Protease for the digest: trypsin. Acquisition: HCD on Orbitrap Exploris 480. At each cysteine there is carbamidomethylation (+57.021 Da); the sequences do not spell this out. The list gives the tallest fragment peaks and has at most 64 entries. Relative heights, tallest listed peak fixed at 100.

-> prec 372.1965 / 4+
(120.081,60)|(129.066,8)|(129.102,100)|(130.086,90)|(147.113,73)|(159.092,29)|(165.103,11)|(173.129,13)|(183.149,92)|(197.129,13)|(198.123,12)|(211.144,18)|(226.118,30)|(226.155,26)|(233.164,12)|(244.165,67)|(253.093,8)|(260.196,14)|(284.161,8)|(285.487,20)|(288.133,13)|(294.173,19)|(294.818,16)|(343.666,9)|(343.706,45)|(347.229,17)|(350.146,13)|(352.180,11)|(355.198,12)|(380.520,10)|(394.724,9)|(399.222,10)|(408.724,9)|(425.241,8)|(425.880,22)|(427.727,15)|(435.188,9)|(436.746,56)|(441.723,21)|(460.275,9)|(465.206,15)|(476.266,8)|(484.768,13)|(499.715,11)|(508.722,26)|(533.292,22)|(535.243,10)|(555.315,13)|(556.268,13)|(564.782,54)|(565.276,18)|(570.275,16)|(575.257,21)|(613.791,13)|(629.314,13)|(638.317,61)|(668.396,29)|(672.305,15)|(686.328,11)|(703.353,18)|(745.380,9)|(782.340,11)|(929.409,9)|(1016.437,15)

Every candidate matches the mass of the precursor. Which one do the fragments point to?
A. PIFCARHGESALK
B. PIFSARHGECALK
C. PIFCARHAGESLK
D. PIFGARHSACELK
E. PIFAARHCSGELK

Option C, PIFCARHAGESLK.

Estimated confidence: high
Assigned peaks:
  120.081 Imm-F
  129.066 internal-AG
  129.102 y1-H2O
  130.086 y1-NH3
  147.113 y1
  183.149 a2
  211.144 b2
  260.196 y2
  294.818 b7+++
  347.229 y3
  380.520 b10+++
  425.880 y11+++
  441.723 b7++
  476.266 y4
  484.768 y9++
  533.292 y5
  535.243 internal-FCAR
  556.268 y10-NH3++
  564.782 y10++
  570.275 b10++
  613.791 b11++
  629.314 y11-H2O++
  638.317 y11++
  745.380 b6